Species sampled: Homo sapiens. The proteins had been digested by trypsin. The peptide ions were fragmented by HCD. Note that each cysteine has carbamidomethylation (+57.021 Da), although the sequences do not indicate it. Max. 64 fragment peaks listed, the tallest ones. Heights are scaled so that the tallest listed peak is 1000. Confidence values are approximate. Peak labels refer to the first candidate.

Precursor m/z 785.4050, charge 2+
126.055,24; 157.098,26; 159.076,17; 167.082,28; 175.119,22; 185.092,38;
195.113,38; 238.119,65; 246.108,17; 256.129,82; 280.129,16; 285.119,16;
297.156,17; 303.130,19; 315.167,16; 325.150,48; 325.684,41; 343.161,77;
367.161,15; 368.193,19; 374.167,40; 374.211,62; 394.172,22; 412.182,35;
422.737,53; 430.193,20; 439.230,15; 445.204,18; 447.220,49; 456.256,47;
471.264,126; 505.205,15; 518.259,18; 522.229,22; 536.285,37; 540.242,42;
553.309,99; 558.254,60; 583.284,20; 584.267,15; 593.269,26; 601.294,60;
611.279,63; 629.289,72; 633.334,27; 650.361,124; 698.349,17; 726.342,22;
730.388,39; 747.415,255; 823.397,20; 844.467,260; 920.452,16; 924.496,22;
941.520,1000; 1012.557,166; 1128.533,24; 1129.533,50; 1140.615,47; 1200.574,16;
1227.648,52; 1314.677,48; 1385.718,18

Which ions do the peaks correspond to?
y1 +R (175.12), y4 +PPS (456.26), y5 +P (553.31), y6 +P (650.36), y7 +P (747.42), y8 +P (844.47), y8(2+) (422.74), y9 +P (941.52), y9(2+) (471.26), y10 +A (1012.56), y11 +Q (1140.62), y12 +S (1227.65), y13 +S (1314.68), y14 +A (1385.72), b2 +PS (185.09), b3 +A (256.13), b4 +S (343.16), b5 +S (430.19), b6 +Q (558.25), b7 +A (629.29), b8 +P (726.34), b9 +P (823.40), b10 +P (920.45), y4-NH3 (439.23), y5-NH3 (536.29), y6-NH3 (633.33), y7-NH3 (730.39), y9-NH3 (924.50), b2-H2O (167.08), b3-H2O (238.12), b4-H2O (325.15), b5-H2O (412.18), b6-H2O (540.24), b7-H2O (611.28), a2 (157.10), a4 (315.17), a7 (601.29), a8 (698.35), int. SA (159.08), int. PP (195.11), int. SAS (246.11), int. SSQ-H2O (285.12), int. QAP (297.16), int. SSQ (303.13), int. ASSQ (374.17)

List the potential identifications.
PSASSQAPPPPPPPSR [0.99]

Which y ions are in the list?
y1, y4, y5, y6, y7, y8, y9, y10, y11, y12, y13 and y14.

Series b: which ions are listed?
b2, b3, b4, b5, b6, b7, b8, b9 and b10.

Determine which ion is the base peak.
Peak at m/z 941.520, assigned y9: the last 9 residues (PPPPPPPSR), charge 1+.

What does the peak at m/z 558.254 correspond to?
The peak at m/z 558.254 is the ion b6, which here means the first 6 residues (PSASSQ), charge 1+.